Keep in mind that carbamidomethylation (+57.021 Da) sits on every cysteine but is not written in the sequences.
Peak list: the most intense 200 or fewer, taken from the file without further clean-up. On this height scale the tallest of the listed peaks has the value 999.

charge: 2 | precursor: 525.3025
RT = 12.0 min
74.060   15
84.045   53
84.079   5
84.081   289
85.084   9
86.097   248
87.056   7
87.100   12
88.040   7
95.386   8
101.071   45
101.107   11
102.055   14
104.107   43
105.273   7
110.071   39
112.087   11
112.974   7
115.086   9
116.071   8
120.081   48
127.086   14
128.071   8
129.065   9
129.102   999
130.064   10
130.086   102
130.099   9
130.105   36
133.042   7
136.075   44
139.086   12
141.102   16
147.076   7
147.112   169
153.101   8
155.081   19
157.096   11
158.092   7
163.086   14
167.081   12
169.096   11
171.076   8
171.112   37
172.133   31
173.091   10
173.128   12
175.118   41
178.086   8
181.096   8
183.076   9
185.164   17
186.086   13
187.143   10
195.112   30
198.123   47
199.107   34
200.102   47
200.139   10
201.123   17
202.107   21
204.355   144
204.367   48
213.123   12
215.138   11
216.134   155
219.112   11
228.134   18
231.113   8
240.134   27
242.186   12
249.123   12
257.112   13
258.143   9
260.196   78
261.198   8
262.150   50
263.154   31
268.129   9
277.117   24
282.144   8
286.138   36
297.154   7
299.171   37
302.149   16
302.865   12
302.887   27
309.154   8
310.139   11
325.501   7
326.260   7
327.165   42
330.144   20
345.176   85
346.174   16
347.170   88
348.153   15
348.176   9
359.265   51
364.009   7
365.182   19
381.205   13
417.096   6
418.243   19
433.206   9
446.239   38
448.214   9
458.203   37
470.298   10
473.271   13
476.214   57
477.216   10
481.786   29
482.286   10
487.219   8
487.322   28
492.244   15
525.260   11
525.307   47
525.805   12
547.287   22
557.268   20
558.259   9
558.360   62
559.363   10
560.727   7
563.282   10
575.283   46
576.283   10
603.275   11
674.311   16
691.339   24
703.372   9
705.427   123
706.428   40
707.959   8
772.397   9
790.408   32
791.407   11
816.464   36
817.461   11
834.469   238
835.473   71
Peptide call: SKEFAQVIK
Confidence: very high
Close rivals: none close
PTMs: none | Elemental formula: C48H80N12O14 | Calculated monoisotopic mass: 1048.5917 Da | Precursor mass error: -1.2 ppm | Cleavages seen: 8 of 8 | Source protein: Fumarate hydratase, mitochondrial (Fh, P97807) | Location: 219-227 | Organism: Mus musculus | Measured neutral mass: 1048.590 Da
Labelled peaks: y1 = 147.112, y2 = 260.196, y3 = 359.265, y4 = 487.322, y5 = 558.360, y6 = 705.427, y7 = 834.469, y8^2 = 481.786, b2 = 216.134, b3 = 345.176, b4 = 492.244, b5 = 563.282, b5^2 = 282.144, b6 = 691.339, b6^2 = 346.174, b7 = 790.408, y1-H2O = 129.102, y1-NH3 = 130.086, y2-H2O = 242.186, y4-NH3 = 470.298, y7-H2O = 816.464, y8-NH3^2 = 473.271, b2-H2O = 198.123, b2-NH3 = 199.107, b3-H2O = 327.165, b6-NH3 = 674.311, b7-H2O = 772.397, int(AQV) = 299.171, int(EFA-H2O) = 330.144, int(FAQ) = 347.170, int(EFA) = 348.153, int(FAQV) = 446.239, int(EFAQ) = 476.214, imm. E-H2O = 84.045, imm. K-NH3 = 84.081, imm. L/I = 86.097, imm. Q = 101.071, imm. K = 101.107, imm. E = 102.055, imm. F = 120.081, imm. K-NH3 isotope = 85.084, imm. L/I isotope = 87.100, y2 isotope = 261.198, int(FAQ) isotope = 348.176, int(EFAQ) isotope = 477.216, y8^2 isotope = 482.286, y5 isotope = 559.363, y6 isotope = 706.428, b7 isotope = 791.407, y7-H2O isotope = 817.461, y7 isotope = 835.473

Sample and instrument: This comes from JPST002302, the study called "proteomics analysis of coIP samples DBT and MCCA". The sample derives from Mus musculus. The sample: genotype: wild type; treatment: anti-MCCA antibody pull-down. Proteolytic enzyme: trypsin. Instrument and fragmentation method: Q Exactive, HCD.